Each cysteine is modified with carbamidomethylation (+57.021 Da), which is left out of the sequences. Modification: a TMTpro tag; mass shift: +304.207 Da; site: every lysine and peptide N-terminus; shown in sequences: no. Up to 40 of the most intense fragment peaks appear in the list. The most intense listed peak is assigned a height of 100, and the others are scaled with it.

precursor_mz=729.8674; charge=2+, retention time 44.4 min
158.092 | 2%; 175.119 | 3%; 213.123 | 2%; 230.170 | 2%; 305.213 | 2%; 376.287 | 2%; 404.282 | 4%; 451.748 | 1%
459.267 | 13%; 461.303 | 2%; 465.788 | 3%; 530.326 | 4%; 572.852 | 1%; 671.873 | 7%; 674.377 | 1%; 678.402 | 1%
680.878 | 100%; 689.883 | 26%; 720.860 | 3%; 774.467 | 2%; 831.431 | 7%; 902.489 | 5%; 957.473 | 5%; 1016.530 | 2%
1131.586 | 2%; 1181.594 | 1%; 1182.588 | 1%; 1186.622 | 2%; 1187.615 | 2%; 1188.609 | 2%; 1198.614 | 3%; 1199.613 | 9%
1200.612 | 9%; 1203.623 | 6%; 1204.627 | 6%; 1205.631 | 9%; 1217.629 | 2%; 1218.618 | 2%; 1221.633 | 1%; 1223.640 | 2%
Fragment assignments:
| m/z | ion |
|---|---|
| 175.12 | y1 |
| 459.27 | y4 |
| 831.43 | y8 |
| 404.28 | b1 |
| 461.30 | b2 |
| 158.09 | y1-NH3 |
| 957.47 | y10-H3PO4 |
| 530.33 | b3-H3PO4 |
| 674.38 | b5-H3PO4 |
| 902.49 | b7-H3PO4 |
| 1016.53 | b8-H3PO4 |
| 376.29 | a1 |
| 680.88 | p-H3PO4 2+ |
| 720.86 | p-H2O 2+ |
| 305.21 | tag ion |
Candidate: VGS(ph)GSLDNLGR
Certainty: 98%
Could also be: none close
Mass error: +0.2 ppm
Explained intensity: 59%
Bond coverage: 5 of 10
Source protein: Liprin-alpha-1 (PPFIA1, Q13136)
Protein positions: 664-674
Species: Homo sapiens
Measured neutral mass: 1457.720 Da
Stretches of unproven order: G4-D7, N8-G10

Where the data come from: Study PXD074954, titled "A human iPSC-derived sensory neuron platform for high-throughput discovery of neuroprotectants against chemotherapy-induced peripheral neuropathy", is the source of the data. Sample: Homo sapiens. Sample details: run type: fraction series; extract: Fe-NTA phosphopeptide enrichment; fraction: 14. The protease here was trypsin. Data were collected with HCD fragmentation on Orbitrap Ascend.